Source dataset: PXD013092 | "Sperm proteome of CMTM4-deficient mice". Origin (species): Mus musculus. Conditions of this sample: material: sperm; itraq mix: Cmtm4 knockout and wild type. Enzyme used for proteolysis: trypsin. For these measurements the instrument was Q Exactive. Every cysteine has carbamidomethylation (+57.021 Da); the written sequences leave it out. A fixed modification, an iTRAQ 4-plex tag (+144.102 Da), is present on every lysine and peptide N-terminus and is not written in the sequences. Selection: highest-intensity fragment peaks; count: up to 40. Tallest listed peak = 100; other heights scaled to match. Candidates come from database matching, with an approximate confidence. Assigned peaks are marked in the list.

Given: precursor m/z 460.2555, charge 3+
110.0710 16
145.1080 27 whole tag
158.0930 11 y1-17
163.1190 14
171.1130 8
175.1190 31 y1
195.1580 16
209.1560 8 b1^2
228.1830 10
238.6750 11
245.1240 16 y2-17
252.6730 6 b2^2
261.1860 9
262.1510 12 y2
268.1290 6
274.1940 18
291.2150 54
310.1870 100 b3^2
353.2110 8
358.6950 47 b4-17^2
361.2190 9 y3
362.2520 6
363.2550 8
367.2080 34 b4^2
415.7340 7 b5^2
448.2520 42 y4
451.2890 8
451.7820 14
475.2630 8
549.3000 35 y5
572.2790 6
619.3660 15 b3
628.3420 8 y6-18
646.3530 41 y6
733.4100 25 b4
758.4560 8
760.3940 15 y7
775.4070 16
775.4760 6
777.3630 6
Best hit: KSDNPTSVSR
Confidence: near certain, 99%
Modifications: only the fixed ones
Elemental formula: C51[13C]6H99N17[15N]2O20
Theoretical neutral mass: 1377.7456 Da
Mass error: -0.7 ppm
Matched intensity: 66%
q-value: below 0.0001
From protein: Transporter (Slc6a21, A0A1B0GSD2)
Organism: Mus musculus
Precursor neutral mass: 1377.745 Da
Order not shown by the fragments: none